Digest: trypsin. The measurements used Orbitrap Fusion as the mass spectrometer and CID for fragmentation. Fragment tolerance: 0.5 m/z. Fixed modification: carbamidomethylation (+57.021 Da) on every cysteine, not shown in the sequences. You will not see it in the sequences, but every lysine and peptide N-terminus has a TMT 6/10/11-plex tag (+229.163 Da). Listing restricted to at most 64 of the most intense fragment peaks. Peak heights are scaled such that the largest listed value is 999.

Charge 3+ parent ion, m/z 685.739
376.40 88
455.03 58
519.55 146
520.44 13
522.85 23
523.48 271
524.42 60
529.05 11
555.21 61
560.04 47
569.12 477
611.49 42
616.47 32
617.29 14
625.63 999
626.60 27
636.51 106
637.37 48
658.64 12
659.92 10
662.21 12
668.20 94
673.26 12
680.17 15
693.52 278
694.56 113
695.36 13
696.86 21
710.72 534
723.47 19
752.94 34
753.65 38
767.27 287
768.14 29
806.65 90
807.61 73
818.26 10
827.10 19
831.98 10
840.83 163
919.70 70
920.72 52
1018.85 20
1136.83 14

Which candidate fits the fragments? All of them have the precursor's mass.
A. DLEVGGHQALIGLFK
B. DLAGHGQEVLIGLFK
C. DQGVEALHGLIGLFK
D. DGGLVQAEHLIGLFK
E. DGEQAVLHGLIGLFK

The peptide is DLAGHGQEVLIGLFK (B). Compare the matched b and y ions: 13 for A, 17 for B, 12 for C, 14 for D and 13 for E.

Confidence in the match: 0.99
Marked peaks: 376.40 -> y1 +K, 523.48 -> y2 +F, 636.51 -> y3 +L, 693.52 -> y4 +G, 806.65 -> y5 +I, 919.70 -> y6 +L, 1018.85 -> y7 +V, 723.47 -> b5, 455.03 -> b7++ +GQ, 519.55 -> b8++ +E, 569.12 -> b9++ +V, 625.63 -> b10++ +L, 710.72 -> b12++ +IG, 767.27 -> b13++ +L, 840.83 -> b14++ +F, 560.04 -> b9-H2O++, 616.47 -> b10-H2O++, 524.42 -> y2 iso1, 637.37 -> y3 iso1, 694.56 -> y4 iso1, 920.72 -> y6 iso1